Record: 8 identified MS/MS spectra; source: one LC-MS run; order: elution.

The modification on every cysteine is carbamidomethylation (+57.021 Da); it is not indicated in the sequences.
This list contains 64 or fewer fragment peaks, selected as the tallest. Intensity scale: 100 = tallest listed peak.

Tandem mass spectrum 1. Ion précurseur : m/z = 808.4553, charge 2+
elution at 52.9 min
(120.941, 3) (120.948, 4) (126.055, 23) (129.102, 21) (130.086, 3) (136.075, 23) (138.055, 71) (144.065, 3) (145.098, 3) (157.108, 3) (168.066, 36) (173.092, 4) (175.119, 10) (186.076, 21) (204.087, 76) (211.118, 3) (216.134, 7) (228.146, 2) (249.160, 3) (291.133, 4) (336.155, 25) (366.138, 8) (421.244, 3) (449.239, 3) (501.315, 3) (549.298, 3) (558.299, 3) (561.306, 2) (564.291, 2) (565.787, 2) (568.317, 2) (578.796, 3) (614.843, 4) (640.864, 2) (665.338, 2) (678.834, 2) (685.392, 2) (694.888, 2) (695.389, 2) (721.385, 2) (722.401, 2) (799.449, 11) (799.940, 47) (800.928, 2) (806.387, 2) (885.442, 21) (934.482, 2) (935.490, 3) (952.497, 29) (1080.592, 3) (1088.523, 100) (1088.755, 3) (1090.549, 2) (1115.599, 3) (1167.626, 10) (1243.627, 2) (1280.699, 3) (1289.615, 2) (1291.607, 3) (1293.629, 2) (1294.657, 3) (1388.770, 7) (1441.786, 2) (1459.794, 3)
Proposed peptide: RAPIGPAHVSELVNR
Match probability: 90%
Also possible: none
PTMs: none | Explained intensity: 17% | Cleavages seen: 6 of 14
What each peak is: 157.108 is y1-H2O | 175.119 is y1 | 211.118 is b2-NH3 | 228.146 is b2 | 501.315 is y4 | 549.298 is b11-H2O 2+ | 558.299 is b11 2+ | 561.306 is y10 2+ | 614.843 is b12 2+ | 694.888 is y13 2+ | 695.389 is y13 2+ M+1 | 799.449 is precursor-H2O 2+ | 799.940 is precursor-NH3 2+ | 935.490 is y8-H2O | 1115.599 is b11 | 1388.770 is y13 | 1441.786 is b14 | 1459.794 is y14

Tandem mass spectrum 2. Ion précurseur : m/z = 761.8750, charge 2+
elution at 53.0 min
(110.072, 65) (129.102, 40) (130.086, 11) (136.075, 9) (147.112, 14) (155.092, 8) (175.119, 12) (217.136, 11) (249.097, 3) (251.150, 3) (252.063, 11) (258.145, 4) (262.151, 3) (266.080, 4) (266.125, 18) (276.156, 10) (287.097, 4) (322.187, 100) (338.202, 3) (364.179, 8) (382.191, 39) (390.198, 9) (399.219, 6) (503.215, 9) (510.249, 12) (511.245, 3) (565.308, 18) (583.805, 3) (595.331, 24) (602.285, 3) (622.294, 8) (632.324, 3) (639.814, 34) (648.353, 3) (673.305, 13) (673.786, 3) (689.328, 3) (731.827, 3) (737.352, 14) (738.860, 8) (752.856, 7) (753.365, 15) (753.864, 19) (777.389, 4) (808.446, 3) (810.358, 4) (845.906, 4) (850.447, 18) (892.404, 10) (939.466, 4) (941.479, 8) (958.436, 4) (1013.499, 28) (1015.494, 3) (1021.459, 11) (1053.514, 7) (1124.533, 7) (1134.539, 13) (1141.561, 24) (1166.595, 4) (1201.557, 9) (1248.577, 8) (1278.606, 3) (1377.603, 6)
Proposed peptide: MLHQYIGDKDFR
Match probability: 99%
Also possible: none
PTMs: none | Explained intensity: 62% | Cleavages seen: 8 of 11
What each peak is: 110.072 is imm H | 136.075 is imm Y | 175.119 is y1 | 217.136 is a2 | 251.150 is internal-LH | 266.125 is internal-HQ | 322.187 is y2 | 364.179 is b3-H2O | 382.191 is b3 | 510.249 is b4 | 565.308 is y4 | 639.814 is y10 2+ | 673.305 is b5 | 737.352 is y6 | 753.365 is precursor-NH3 2+ | 753.864 is precursor-NH3 2+ M+1 | 850.447 is y7 | 958.436 is b8 | 1013.499 is y8 | 1124.533 is y9-NH3 | 1141.561 is y9 | 1201.557 is b10 | 1278.606 is y10

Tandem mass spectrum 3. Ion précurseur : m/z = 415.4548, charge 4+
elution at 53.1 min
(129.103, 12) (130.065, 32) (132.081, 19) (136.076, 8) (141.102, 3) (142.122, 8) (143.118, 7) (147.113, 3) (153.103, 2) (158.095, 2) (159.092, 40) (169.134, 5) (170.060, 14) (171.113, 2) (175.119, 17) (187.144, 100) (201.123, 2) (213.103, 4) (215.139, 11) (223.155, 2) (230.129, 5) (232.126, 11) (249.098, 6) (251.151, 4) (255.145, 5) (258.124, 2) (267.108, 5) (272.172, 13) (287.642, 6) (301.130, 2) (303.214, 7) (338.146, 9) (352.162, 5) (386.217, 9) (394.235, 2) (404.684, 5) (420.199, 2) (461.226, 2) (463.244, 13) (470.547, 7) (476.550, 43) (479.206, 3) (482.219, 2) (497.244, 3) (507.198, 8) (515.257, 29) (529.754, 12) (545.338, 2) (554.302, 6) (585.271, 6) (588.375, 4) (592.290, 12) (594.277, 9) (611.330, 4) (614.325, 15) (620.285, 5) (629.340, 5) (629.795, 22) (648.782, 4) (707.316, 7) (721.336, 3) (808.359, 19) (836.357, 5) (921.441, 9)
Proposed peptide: TIWAEHLSEECKR
Match probability: 99%
Also possible: none
PTMs: only the fixed ones | Explained intensity: 53% | Cleavages seen: 11 of 12
What each peak is: 159.092 is imm W | 175.119 is y1 | 187.144 is a2 | 201.123 is internal-LS | 215.139 is b2 | 223.155 is internal-HL-CO | 230.129 is internal-WA-CO | 232.126 is y3 2+ | 249.098 is internal-EH-H2O | 251.151 is internal-HL | 258.124 is internal-WA | 267.108 is internal-EH | 287.642 is y4-H2O 2+ | 303.214 is y2 | 338.146 is internal-AEH | 352.162 is y5-H2O 2+ | 404.684 is y6 2+ | 420.199 is y10 3+ | 461.226 is y7 2+ | 463.244 is y3 | 529.754 is y8 2+ | 585.271 is y9-H2O 2+ | 592.290 is y4 | 594.277 is y9 2+ | 629.795 is y10 2+ | 721.336 is y5 | 808.359 is y6 | 921.441 is y7

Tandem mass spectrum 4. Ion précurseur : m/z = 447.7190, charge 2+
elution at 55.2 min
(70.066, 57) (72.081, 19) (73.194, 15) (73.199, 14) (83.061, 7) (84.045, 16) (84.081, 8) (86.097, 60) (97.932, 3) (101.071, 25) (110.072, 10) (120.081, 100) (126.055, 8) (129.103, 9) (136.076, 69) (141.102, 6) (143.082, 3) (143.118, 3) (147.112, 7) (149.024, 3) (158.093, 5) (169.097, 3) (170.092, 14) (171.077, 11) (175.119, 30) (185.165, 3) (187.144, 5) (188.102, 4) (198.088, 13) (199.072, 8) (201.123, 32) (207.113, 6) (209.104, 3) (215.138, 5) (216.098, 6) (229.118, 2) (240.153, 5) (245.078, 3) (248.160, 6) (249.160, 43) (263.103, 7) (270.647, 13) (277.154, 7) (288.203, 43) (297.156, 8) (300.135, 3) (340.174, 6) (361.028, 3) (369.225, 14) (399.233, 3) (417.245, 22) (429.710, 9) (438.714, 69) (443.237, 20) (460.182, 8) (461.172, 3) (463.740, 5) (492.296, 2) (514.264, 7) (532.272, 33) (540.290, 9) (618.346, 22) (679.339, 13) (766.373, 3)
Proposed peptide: QSFDELR
Match probability: 99%
Also possible: none
PTMs: none | Explained intensity: 49% | Cleavages seen: 6 of 6
What each peak is: 84.045 is imm E-H2O | 86.097 is imm L/I | 101.071 is a1 | 120.081 is imm F | 158.093 is y1-NH3 | 175.119 is y1 | 188.102 is a2 | 198.088 is b2-H2O | 199.072 is b2-NH3 | 216.098 is b2 | 245.078 is internal-DE | 263.103 is internal-FD | 288.203 is y2 | 340.174 is y5 2+ | 399.233 is y3-H2O | 417.245 is y3 | 438.714 is precursor-H2O 2+ | 460.182 is b4-H2O | 514.264 is y4-H2O | 532.272 is y4 | 679.339 is y5 | 766.373 is y6

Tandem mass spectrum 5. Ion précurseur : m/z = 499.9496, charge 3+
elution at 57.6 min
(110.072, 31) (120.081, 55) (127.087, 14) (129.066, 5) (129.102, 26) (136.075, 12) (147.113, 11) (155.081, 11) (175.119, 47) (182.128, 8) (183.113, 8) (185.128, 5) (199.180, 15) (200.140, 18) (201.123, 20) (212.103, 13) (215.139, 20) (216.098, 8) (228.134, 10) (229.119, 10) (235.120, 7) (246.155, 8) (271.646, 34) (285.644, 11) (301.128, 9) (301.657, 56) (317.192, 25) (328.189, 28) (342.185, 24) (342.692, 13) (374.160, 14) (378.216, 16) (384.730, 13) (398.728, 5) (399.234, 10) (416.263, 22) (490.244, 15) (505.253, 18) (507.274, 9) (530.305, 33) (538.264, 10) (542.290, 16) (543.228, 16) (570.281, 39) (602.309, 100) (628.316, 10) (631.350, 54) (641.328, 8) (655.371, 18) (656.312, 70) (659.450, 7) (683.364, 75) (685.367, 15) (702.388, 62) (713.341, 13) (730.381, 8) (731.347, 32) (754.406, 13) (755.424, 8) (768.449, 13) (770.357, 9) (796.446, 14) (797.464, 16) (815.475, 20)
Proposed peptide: GRCPVLIATNVAAR
Match probability: 99%
Also possible: none
PTMs: only the fixed ones | Explained intensity: 41% | Cleavages seen: 10 of 13
What each peak is: 175.119 is y1 | 246.155 is y2 | 285.644 is b5 2+ | 317.192 is y3 | 342.185 is b6 2+ | 342.692 is y7-H2O 2+ | 374.160 is b3 | 398.728 is b7 2+ | 399.234 is y4-NH3 | 416.263 is y4 | 530.305 is y5 | 542.290 is a5 | 570.281 is b5 | 631.350 is y6 | 655.371 is a6 | 683.364 is b6 | 685.367 is y7-NH3 | 702.388 is y7 | 768.449 is a7 | 796.446 is b7 | 797.464 is y8-H2O | 815.475 is y8

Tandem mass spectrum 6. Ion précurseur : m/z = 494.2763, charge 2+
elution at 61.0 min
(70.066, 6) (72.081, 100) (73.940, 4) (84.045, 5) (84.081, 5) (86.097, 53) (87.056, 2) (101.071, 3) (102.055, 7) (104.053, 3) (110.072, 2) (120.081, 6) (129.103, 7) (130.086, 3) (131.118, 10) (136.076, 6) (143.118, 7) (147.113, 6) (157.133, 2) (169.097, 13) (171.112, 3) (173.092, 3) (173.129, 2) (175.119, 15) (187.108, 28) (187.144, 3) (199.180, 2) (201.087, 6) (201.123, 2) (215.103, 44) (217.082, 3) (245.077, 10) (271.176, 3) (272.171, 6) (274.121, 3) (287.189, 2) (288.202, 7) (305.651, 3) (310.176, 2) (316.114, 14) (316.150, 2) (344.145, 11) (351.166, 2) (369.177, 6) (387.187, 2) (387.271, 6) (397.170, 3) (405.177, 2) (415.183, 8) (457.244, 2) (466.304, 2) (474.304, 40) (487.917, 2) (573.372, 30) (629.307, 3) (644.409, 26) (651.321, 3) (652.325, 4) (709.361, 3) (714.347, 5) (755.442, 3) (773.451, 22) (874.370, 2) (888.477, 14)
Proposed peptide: VDEAVSVLR
Match probability: 99%
Also possible: none
PTMs: none | Explained intensity: 77% | Cleavages seen: 8 of 8
What each peak is: 72.081 is imm V | 84.045 is imm E-H2O | 86.097 is imm L/I | 102.055 is imm E | 143.118 is internal-AV-CO | 171.112 is internal-AV | 173.092 is internal-EA-CO | 175.119 is y1 | 187.108 is a2 | 201.087 is internal-EA | 215.103 is b2 | 217.082 is internal-DE-CO | 245.077 is internal-DE | 271.176 is y2-NH3 | 287.189 is y5 2+ | 288.202 is y2 | 316.114 is internal-DEA | 316.150 is a3 | 344.145 is b3 | 387.187 is a4 | 387.271 is y3 | 397.170 is b4-H2O | 415.183 is b4 | 474.304 is y4 | 573.372 is y5 | 644.409 is y6 | 755.442 is y7-H2O | 773.451 is y7 | 888.477 is y8

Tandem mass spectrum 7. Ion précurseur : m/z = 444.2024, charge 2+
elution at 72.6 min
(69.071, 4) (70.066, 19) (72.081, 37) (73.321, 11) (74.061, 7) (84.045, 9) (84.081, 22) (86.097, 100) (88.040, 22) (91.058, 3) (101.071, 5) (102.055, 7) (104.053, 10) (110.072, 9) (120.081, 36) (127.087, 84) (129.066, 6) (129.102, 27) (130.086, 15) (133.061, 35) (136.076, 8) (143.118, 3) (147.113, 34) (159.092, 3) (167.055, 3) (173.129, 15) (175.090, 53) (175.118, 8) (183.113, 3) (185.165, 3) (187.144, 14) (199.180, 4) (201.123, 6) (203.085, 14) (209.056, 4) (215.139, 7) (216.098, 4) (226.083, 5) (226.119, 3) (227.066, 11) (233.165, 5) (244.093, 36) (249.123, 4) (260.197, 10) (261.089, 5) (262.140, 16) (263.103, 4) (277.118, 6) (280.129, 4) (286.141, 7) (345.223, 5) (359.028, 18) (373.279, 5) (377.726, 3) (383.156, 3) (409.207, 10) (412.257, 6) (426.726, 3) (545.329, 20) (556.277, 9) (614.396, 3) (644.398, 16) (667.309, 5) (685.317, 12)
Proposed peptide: AMEFFDK
Match probability: 99%
Also possible: none
PTMs: none | Explained intensity: 34% | Cleavages seen: 5 of 6
What each peak is: 84.045 is imm E-H2O | 84.081 is imm K-NH3 | 88.040 is imm D | 102.055 is imm E | 104.053 is imm M | 120.081 is imm F | 129.102 is y1-H2O | 130.086 is y1-NH3 | 147.113 is y1 | 175.090 is a2 | 203.085 is b2 | 262.140 is y2 | 409.207 is y3 | 556.277 is y4 | 667.309 is y5-H2O | 685.317 is y5

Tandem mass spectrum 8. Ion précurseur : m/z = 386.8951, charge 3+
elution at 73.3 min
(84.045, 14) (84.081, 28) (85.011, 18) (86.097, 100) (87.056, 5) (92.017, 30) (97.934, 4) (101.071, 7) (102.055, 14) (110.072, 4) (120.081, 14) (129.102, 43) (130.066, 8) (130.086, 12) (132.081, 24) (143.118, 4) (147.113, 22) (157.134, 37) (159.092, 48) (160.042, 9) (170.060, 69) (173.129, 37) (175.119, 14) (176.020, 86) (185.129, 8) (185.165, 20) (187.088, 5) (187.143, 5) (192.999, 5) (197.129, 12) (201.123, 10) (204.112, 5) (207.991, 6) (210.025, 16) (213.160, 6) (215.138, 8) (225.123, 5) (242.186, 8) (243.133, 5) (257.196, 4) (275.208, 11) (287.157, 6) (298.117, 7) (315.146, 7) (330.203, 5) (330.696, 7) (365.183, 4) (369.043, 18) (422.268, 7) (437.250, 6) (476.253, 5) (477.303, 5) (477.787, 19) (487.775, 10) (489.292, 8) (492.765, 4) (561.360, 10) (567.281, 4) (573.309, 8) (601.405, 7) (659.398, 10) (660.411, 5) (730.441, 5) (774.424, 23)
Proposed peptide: WQLENVLKK via the M+1 peak
Match probability: 90%
Also possible: ALTVDGIWKR, probability 10%
The evidence is split between these peptides.
PTMs: none | Explained intensity: 37% | Cleavages seen: 5 of 8
What each peak is under the best match: 84.045 is imm E-H2O | 84.081 is imm K-NH3 | 86.097 is imm L/I | 87.056 is imm N | 101.071 is imm Q | 102.055 is imm E | 129.102 is y1-H2O | 130.086 is y1-NH3 | 147.113 is y1 | 159.092 is imm W | 257.196 is y2-H2O | 275.208 is y2 | 298.117 is b2-NH3 | 315.146 is b2 | 422.268 is y7 2+ | 477.787 is y8-NH3 2+ | 601.405 is y5 | 730.441 is y6

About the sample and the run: The origin of the sample is Nematostella vectensis. The study compares proteomes, especially toxin abundances, across life stages of the sea anemone Nematostella vectensis. Unfertilized eggs (4 replicates) were re-run separately from other stages to avoid carry-over of abundant adult toxins, and one adult female sample was re-run for comparability with the earlier dataset. Proteolysis was carried out with trypsin. The mass spectrometer used was Q Exactive, with HCD as the fragmentation method.